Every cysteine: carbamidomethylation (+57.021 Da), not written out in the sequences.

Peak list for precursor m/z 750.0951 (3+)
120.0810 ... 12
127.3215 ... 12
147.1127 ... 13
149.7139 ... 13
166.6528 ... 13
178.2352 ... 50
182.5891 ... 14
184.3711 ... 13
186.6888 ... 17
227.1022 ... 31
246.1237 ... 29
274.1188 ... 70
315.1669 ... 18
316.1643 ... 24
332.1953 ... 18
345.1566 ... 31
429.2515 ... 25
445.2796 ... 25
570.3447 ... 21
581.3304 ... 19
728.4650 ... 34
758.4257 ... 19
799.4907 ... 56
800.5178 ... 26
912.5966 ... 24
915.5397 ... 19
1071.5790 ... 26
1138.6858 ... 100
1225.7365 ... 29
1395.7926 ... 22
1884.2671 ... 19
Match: SWALGGPLAGISPELAAVILGQK (90%)
Molecular formula: C104H170N26O29
Error: +0.3 ppm
Backbone bonds with an ion: 10 of 22
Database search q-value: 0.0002
Precursor neutral mass: 2247.263 Da
Order not shown by the fragments: S1-W2, L4-I11, P13-E14, A17-I19, G21-Q22
Matched peaks:
- y11+, 1138.6858
- b2+, 274.1188
- y8+, 799.4907
- y7+, 728.4650
- internal PE, 227.1022
- b3+, 345.1566
- y12+, 1225.7365
- a2+, 246.1237
- y4+, 445.2796
- y9+, 912.5966
- internal PELAAV, 581.3304
- y3-NH3+, 315.1669
- y3+, 332.1953
- y1+, 147.1127

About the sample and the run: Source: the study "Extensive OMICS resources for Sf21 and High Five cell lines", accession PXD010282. Species listed for the study: Spodoptera frugiperda and Trichoplusia ni. The sample: strain: High Five; material: cells; extract: tryptic peptides, high pH reversed-phase prefractionated; method: MaxQuant Andromeda peak list, HCD FTMS. The proteins were cleaved with trypsin. These are deconvoluted peaks, so an ion of higher charge, the precursor included, can appear at its 1+ m/z.